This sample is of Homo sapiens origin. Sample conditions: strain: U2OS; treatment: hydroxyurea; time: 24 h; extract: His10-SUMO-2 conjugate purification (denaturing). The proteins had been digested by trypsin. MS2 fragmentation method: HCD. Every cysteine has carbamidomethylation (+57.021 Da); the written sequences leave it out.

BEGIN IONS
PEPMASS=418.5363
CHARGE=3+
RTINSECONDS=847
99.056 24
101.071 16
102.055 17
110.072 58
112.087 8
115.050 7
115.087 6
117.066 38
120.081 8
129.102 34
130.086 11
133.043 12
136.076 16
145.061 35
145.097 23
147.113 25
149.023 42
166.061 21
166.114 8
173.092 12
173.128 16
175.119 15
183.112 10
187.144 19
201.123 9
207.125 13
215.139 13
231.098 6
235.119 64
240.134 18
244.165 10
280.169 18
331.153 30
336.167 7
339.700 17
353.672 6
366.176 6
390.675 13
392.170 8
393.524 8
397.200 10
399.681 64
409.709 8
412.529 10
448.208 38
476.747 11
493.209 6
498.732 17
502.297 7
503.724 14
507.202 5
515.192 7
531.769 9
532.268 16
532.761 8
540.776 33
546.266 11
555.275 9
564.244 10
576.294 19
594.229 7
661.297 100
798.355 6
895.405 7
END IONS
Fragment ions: y1 +K 147.113, y4 +ACD 493.209, y5 +A 564.244, y6 +P 661.297, y6(2+) 331.153, y7 +H 798.355, y7(2+) 399.681, y8 +P 895.405, y8(2+) 448.208, y9(2+) +T 498.732, y10(2+) +L 555.275, b2 +GS 145.061, y1-H2O 129.102, y1-NH3 130.086, y7-H2O(2+) 390.675, y10-H2O(2+) 546.266, b3-H2O 240.134, a2 117.066, parent-H2O(3+) 412.529, int SL-CO 173.128, int SL-H2O 183.112, int LT-CO 187.144, int SL 201.123, int PH-CO 207.125, int LT 215.139, int PH 235.119, int TPH 336.167, int PAACD 515.192, immonium H 110.072, immonium C(cam) 133.043
First choice: GSLTPHPAACDK
Estimated probability: 0.99
Formula: C52H84N16O18S; Calculated mass: 1252.5870 Da; Protein match: Peregrin (BRPF1, P55201); Protein positions: 843-854; Taxon: Homo sapiens